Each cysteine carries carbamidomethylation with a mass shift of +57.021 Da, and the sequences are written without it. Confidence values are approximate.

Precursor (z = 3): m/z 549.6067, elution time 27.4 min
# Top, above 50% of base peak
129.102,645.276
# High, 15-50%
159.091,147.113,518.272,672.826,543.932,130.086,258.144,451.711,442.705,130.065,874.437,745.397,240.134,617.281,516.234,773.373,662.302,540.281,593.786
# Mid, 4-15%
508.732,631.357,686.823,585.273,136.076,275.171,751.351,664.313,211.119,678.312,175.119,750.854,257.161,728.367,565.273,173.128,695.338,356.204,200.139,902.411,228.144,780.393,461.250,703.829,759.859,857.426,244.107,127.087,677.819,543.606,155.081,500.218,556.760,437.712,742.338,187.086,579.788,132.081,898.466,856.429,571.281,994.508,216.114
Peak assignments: y1-H2O at 129.102, y1-NH3 at 130.086, y1 at 147.113, immonium W at 159.091, b2-NH3 at 211.119, int GW-CO at 216.114, b2 at 228.144, int GW at 244.107, y2-H2O at 257.161, y2-NH3 at 258.144, y2 at 275.171, b3 at 356.204, b7-H2O^2 at 442.705, b7^2 at 451.711, y3 at 461.250, b8-NH3^2 at 500.218, b8^2 at 508.732, b4 at 516.234, y4 at 518.272, parent-H2O^3 at 543.606, parent-NH3^3 at 543.932, b9-NH3^2 at 556.760, b9^2 at 565.273, b10-NH3^2 at 585.273, b10^2 at 593.786, a5 at 617.281, y5 at 631.357, b5 at 645.276, b11-H2O^2 at 677.819, b11-NH3^2 at 678.312, b11^2 at 686.823, y6-NH3 at 728.367, b12-NH3^2 at 742.338, y6 at 745.397, b12^2 at 750.854, b12^2 13C at 751.351, b6 at 773.373, y7-H2O at 856.429, y7 at 874.437, b7 at 902.411
ID: ARQCEKENLGWQK
P(correct): 0.99
Molecular formula: C69H111N23O22S | Theoretical neutral mass: 1645.7995 Da | Mass error: -0.7 ppm | Explained intensity: 75% | Protein: Desmoplakin (DSP, P15924) | Species: Homo sapiens | Order not fixed by the main ion series: A1-R2

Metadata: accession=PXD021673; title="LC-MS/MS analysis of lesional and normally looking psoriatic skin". Sample species: Homo sapiens. Sample details: material: healthy skin; clinical group: healthy volunteer. Digest: trypsin. Acquired on Q Exactive with HCD.